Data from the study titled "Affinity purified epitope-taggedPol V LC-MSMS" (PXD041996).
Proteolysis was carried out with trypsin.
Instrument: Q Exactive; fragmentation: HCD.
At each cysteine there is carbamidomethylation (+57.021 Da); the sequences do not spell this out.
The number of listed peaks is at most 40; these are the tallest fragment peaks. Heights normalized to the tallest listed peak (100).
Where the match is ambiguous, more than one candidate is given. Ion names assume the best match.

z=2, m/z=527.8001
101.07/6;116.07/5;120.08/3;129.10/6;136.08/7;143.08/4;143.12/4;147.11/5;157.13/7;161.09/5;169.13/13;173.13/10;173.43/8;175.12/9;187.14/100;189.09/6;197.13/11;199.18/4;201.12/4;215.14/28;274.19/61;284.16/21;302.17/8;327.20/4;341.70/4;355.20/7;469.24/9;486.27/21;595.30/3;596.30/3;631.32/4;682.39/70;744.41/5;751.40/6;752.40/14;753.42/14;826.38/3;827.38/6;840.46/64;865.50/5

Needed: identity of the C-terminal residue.
It is arginine (R).

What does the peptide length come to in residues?
The peptide has 10 residues.

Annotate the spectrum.
ion	m/z
internal LS-CO	173.13
y1	175.12
a2	187.14
b2-H2O	197.13
internal LS	201.12
b2	215.14
y2	274.19
b3-H2O	284.16
b3	302.17
y6++	341.70
b4-H2O	355.20
y4-NH3	469.24
y4	486.27
y6	682.39
y7	753.42
y8	840.46

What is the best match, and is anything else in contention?
TLSAPVPDVR
Reliability: confident, 99%

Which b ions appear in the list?
b2 and b3.

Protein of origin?
Importin subunit beta-1 (KPNB1, Q9FJD4), residues 100 to 109.